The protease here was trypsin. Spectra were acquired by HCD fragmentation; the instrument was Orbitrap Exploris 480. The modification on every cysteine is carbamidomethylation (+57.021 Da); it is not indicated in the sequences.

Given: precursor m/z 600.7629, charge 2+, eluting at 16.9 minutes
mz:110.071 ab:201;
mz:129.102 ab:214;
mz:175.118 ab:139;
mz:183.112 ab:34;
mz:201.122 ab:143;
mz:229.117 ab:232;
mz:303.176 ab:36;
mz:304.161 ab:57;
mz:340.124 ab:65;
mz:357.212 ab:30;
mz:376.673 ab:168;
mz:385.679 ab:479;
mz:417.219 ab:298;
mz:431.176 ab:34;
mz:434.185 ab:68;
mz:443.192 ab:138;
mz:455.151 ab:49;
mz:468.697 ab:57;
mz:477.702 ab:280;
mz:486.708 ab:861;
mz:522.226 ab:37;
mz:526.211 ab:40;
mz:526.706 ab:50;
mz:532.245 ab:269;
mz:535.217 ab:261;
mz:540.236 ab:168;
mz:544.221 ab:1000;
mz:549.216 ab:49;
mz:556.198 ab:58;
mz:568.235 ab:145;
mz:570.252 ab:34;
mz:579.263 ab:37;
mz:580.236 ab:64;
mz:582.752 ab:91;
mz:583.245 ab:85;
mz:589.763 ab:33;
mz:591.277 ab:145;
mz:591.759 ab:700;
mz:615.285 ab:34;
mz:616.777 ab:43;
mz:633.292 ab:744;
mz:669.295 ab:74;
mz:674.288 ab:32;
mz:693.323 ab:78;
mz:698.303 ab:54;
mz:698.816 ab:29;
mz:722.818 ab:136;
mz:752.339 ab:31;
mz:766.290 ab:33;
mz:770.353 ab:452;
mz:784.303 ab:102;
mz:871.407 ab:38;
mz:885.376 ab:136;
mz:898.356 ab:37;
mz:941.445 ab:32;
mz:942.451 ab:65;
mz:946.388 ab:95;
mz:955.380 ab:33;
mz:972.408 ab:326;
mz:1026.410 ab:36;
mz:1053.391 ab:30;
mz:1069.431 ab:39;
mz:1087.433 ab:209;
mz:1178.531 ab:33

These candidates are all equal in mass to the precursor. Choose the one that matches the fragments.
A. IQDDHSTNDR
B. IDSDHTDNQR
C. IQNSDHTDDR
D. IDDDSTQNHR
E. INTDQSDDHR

IDSDHTDNQR, option B. Per candidate, the matched b and y ions number 4 for A, 19 for B, 4 for C, 7 for D and 4 for E.

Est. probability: 0.99
Annotated peaks:
m/z 110.071: H immonium
m/z 175.118: y1
m/z 201.122: a2
m/z 229.117: b2
m/z 303.176: y2
m/z 340.124: internal SDH
m/z 376.673: y6-H2O 2+
m/z 385.679: y6 2+
m/z 417.219: y3
m/z 431.176: b4
m/z 434.185: y7-H2O 2+
m/z 443.192: y7 2+
m/z 455.151: internal DSDH
m/z 477.702: y8-H2O 2+
m/z 486.708: y8 2+
m/z 532.245: y4
m/z 535.217: y9-H2O 2+
m/z 540.236: a5
m/z 544.221: y9 2+
m/z 568.235: b5
m/z 591.759: precursor-H2O 2+
m/z 615.285: y5-H2O
m/z 633.292: y5
m/z 752.339: y6-H2O
m/z 766.290: b7-H2O
m/z 770.353: y6
m/z 784.303: b7
m/z 885.376: y7
m/z 898.356: b8
m/z 955.380: y8-NH3
m/z 972.408: y8
m/z 1026.410: b9
m/z 1069.431: y9-H2O
m/z 1087.433: y9